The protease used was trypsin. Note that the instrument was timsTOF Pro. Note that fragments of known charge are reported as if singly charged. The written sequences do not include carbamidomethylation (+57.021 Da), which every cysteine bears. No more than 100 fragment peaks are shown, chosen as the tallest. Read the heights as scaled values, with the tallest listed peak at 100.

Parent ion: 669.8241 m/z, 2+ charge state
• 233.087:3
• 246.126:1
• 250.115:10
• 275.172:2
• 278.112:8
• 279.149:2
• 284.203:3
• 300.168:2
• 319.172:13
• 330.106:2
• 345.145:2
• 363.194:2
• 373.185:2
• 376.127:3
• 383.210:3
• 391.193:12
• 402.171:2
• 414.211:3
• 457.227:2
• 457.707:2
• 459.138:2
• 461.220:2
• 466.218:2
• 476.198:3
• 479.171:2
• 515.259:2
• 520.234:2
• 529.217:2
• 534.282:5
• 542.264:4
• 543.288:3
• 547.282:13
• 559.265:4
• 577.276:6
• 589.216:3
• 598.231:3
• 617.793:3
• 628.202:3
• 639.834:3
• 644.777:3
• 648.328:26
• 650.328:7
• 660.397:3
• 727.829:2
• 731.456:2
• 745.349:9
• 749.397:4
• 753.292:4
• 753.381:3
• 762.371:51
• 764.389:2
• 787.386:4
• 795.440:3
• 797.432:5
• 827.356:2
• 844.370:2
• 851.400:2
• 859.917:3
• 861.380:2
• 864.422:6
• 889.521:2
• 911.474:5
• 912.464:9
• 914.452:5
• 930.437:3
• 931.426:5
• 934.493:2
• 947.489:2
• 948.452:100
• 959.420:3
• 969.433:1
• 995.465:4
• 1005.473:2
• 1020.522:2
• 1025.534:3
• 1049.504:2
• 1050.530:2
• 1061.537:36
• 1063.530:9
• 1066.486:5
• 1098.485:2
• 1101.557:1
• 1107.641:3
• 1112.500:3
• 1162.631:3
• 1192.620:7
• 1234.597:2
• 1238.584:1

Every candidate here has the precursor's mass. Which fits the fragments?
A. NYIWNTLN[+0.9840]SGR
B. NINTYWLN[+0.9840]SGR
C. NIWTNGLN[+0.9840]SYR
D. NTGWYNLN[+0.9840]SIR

Candidate A, NYIWNTLN[+0.9840]SGR. b and y ions matched: 9 for A, 2 for B, 3 for C and 0 for D.

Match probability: 98%
Ions assigned: 319.172 (y3) | 547.282 (y5) | 648.328 (y6) | 762.371 (y7) | 948.452 (y8) | 1061.537 (y9) | 278.112 (b2) | 391.193 (b3) | 577.276 (b4) | 745.349 (y7-NH3) | 930.437 (y8-H2O) | 931.426 (y8-NH3) | 466.218 (y8-NH3++) | 373.185 (b3-H2O) | 559.265 (b4-H2O) | 250.115 (a2) | 300.168 (int. IW) | 414.211 (int. IWN) | 515.259 (int. IWNT)